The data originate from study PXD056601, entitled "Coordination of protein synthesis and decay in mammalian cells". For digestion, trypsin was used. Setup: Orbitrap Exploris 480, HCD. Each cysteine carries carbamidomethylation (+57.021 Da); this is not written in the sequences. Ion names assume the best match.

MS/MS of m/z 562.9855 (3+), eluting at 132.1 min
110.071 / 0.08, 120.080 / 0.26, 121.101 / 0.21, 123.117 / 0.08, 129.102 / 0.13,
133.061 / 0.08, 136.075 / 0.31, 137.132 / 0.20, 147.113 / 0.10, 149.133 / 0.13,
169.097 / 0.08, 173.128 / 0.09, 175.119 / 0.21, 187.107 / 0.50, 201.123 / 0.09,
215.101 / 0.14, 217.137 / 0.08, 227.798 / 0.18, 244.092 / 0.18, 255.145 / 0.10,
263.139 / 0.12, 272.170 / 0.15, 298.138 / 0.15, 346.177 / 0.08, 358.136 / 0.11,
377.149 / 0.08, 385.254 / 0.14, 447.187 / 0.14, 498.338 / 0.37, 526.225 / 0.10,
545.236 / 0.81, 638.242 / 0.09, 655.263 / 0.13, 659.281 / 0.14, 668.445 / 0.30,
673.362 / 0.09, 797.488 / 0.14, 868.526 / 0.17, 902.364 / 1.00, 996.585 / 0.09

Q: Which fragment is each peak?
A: 175.119 -> y1 +R, 272.170 -> y2 +P, 385.254 -> y3 +L, 498.338 -> y4 +L, 668.445 -> y6 +GI, 797.488 -> y7 +E, 868.526 -> y8 +A, 996.585 -> y9 +Q, 215.101 -> b2 +DV, 255.145 -> y2-NH3, 447.187 -> b4-H2O, 673.362 -> b6-H2O, 187.107 -> a2, 136.075 -> Y immonium

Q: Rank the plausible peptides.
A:
1. DVYSILQAEGILLPR (99%)

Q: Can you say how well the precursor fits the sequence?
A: The m/z should be 562.9857 in theory, so the error is -0.3 ppm.